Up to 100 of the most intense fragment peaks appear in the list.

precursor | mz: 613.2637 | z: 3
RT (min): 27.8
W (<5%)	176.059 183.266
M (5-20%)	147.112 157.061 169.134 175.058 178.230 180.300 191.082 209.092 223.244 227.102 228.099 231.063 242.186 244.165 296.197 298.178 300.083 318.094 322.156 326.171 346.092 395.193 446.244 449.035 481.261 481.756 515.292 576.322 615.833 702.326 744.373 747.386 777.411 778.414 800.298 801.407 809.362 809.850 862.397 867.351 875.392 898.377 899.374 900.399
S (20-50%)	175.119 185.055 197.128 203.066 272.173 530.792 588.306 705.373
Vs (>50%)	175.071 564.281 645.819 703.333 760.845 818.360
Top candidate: DSDDDDDVTVTVDRDR
Match confidence: near certain, 99%
Elemental formula: C70H112N22O36
Precursor error: +4.5 ppm
Explained intensity: 55%
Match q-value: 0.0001
Protein match: Syntaxin-1A (Stx1a, O35526)
Residues: 13-28
Species: Mus musculus
Measured neutral mass: 1836.769 Da
Annotated peaks: [(175.07, "a2+"), (175.12, "y1+"), (185.06, "b2-H2O+"), (203.07, "b2+"), (231.06, "int(DD)"), (300.08, "b3-H2O+"), (318.09, "b3+"), (446.24, "y3+"), (481.26, "y8++"), (530.79, "y9++"), (588.31, "y10++"), (645.82, "y11++"), (703.33, "y12++"), (760.85, "y13++"), (809.36, "y14-H2O++"), (809.85, "y14-NH3++"), (818.36, "y14++")]

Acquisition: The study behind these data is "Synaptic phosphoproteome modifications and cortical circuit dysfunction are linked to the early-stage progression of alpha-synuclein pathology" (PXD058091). Organism of origin: Mus musculus. The sample: strain: C57; material: sensorimotor cortex homogenate; treatment: alpha-synuclein preformed fibrils; time: 3 months post-injection; extract: phosphopeptide enrichment (PolyMAC). Proteins were digested with trypsin. Which instrument and fragmentation? Orbitrap Fusion Lumos and HCD.